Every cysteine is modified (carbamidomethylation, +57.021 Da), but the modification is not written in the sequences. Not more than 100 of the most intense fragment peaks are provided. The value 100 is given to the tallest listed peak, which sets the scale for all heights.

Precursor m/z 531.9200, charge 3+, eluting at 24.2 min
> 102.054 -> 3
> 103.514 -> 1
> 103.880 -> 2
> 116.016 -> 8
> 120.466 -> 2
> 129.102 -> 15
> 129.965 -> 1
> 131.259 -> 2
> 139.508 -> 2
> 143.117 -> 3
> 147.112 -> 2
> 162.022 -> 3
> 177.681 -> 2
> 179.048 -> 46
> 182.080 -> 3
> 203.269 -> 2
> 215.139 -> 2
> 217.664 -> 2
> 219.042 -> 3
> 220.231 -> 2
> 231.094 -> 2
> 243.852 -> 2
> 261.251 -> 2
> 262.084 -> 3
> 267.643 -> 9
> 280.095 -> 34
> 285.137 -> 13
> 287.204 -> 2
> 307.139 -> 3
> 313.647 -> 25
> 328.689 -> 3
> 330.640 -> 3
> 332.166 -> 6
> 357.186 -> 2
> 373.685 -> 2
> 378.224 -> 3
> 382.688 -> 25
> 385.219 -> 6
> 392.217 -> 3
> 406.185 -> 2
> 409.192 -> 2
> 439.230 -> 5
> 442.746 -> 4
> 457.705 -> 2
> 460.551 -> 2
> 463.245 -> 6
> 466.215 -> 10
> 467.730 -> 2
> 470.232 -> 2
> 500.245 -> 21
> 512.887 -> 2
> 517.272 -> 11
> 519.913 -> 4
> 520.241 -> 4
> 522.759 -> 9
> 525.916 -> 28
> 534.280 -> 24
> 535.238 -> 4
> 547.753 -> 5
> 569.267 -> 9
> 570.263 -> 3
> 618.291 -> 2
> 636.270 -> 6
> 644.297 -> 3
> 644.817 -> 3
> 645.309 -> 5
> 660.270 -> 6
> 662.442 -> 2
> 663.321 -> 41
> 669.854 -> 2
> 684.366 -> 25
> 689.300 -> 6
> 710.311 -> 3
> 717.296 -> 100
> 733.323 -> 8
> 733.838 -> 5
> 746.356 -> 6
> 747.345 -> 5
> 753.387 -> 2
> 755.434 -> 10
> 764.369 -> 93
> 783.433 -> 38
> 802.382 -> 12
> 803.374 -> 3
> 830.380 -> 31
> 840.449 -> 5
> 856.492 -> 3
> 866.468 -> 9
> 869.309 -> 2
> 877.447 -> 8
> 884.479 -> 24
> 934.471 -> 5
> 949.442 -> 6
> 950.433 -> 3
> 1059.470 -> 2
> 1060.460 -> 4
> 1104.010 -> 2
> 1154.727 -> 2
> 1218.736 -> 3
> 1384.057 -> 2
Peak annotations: 147.112 y1+ +K; 307.139 y2+ +C; 463.245 y3+ +R; 534.280 y4+ +A; 267.643 y4++; 663.321 y5+ +E; 332.166 y5++; 764.369 y6+ +T; 382.688 y6++; 877.447 y7+ +L; 439.230 y7++; 934.471 y8+ +G; 547.753 y9++ +C; 385.219 b3+ +RLD; 500.245 b4+ +D; 660.270 b5+ +C; 330.640 b5++; 717.296 b6+ +G; 830.380 b7+ +L; 466.215 b8++ +T; 1060.460 b9+ +E; 129.102 y1-H2O+; 645.309 y5-H2O+; 746.356 y6-H2O+; 747.345 y6-NH3+; 373.685 y6-H2O++; 710.311 y12-H2O++; 457.705 b8-NH3++; 689.300 a6+; 802.382 a7+; 525.916 parent-H2O+++; 215.139 internal LT; 357.186 internal EAR; 102.054 imm(E)
First choice: RLDDCGLTEARCK (99%)
Error: -1.1 ppm | Intensity explained: 56% | Protein: Ribonuclease inhibitor (RNH1, P13489) | Location: 34-46 | Species: Homo sapiens | Observed mass: 1592.738 Da

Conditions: The sample was taken from Homo sapiens. The data were collected using HCD fragmentation.